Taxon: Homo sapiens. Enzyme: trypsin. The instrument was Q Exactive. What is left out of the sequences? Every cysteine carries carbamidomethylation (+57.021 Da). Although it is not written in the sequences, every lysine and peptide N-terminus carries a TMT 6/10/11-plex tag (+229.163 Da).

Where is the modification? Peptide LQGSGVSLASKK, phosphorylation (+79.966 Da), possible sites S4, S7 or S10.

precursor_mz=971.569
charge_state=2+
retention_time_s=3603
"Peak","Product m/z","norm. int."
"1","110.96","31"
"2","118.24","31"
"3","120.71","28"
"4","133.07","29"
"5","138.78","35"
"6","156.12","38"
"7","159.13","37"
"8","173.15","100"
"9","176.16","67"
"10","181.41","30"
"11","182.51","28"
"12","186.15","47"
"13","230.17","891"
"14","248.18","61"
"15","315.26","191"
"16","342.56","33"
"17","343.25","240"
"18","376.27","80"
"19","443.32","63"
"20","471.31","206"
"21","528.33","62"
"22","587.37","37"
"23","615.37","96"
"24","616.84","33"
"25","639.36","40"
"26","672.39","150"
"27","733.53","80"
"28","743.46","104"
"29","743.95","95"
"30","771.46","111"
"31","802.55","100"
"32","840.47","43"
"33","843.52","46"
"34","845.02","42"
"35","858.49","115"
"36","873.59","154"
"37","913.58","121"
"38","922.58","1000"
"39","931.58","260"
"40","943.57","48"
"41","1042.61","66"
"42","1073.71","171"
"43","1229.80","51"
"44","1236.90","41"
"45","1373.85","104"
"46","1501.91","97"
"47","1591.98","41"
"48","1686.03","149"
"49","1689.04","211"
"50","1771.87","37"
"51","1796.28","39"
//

Ion(s) b7 at 858.49 and b9 at 1042.61: match for S10, no match for S7. S10 accounts for b5 at 672.39, b6 at 771.46 and b7 at 858.49, which S4 cannot do. So it is S10: LQGSGVSLAS[Phospho]KK.

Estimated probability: 0.99
Peak identities: parent-H3PO4++ (922.58), whole tag (230.17), b1 (343.25), b2 (471.31), a1 (315.26), y6-H3PO4 (1073.71), y4-H3PO4 (873.59), b5 (672.39), b7 (858.49), b6 (771.46), a6 (743.46), y10-H3PO4 (1373.85), y3-H3PO4 (802.55), y11-H3PO4 (1501.91), b4 (615.37), y1 (376.27), y2 (733.53), b9 (1042.61), a2 (443.32), b3 (528.33), y8-H3PO4 (1229.80), b7-H2O (840.47), a4 (587.37)